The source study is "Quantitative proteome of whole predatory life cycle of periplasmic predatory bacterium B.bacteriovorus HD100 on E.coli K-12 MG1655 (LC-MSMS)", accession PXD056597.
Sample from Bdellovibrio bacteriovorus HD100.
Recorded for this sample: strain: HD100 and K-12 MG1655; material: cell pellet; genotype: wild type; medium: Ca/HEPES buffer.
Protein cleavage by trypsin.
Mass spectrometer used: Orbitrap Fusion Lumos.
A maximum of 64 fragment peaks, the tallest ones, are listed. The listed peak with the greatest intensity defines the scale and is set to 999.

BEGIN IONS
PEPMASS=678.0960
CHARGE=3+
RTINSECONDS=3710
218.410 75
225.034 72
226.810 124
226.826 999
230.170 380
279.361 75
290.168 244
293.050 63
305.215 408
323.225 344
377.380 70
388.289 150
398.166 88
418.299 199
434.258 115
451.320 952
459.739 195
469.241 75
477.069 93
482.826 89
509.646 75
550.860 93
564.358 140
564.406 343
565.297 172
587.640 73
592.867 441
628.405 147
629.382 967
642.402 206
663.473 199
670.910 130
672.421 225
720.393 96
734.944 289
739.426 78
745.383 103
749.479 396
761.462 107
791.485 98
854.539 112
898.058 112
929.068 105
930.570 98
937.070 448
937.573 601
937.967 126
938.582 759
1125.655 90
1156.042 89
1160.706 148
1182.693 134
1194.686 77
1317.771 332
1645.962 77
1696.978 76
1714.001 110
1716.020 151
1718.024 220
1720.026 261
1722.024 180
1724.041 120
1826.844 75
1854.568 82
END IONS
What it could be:
#1 [TMTpro]-LK[TMTpro]NYGVGQIK[TMTpro] (confidence 0.99)
Mods: a TMTpro tag on the N-terminus, a TMTpro tag on K2 and a TMTpro tag on K10 | Molecular formula: C75[13C]21H161N17[15N]6O23 | Bond coverage: 9 of 9 | Protein: Uracil phosphoribosyltransferase (upp, Q6MMU2) | Protein positions: 148-157 | Measured neutral mass: 2031.266 Da | Residues whose order the peaks leave open: none
Ion assignments: 305.22 tag ion | 418.30 b1+ | 451.32 y1+ | 482.83 b3++ | 564.36 b4++ | 564.41 y2+ | 592.87 b5++ | 642.40 b6++ | 670.91 b7++ | 672.42 precursor-NH3+++ | 734.94 b8++ | 749.48 y4+ | 791.49 b9++ | 1182.69 y8+